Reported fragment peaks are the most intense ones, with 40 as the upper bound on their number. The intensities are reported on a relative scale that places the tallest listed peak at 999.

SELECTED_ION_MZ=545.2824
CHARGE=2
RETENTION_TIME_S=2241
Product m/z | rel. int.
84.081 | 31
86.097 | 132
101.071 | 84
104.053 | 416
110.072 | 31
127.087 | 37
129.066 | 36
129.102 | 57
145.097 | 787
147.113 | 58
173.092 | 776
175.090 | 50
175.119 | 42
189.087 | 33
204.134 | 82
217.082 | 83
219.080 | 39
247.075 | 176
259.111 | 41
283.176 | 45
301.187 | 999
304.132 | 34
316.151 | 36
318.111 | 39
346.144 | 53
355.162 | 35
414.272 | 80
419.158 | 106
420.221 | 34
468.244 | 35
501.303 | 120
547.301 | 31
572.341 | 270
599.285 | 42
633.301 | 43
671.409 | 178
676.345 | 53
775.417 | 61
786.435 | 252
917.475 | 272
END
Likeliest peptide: TAMDVASLPGK - confident
Modifications: none
Formula: C46H80N12O16S
Theoretical neutral mass: 1088.5536 Da
Source protein: DNA gyrase subunit B (gyrB, A1AZ36)
Taxon: Paracoccus denitrificans
Observed mass: 1088.550 Da
Stretches of unproven order: T1-A2
Annotated peaks:
imm K-NH3: 84.081
imm L/I: 86.097
imm M: 104.053
y1-H2O: 129.102
a2: 145.097
y1: 147.113
b2: 173.092
y2: 204.134
internal MD-CO: 219.080
internal MD: 247.075
y3-H2O: 283.176
y3: 301.187
b3: 304.132
internal AMD: 318.111
internal MDV: 346.144
y4: 414.272
b4: 419.158
y5: 501.303
y6: 572.341
y7: 671.409
y8: 786.435
y9: 917.475

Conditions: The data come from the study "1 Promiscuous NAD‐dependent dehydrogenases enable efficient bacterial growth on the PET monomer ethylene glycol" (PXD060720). Biological source: Paracoccus denitrificans SD1. Sample conditions: material: cells. Protease: trypsin. Mass spectrometer Orbitrap Exploris 480, fragmentation HCD.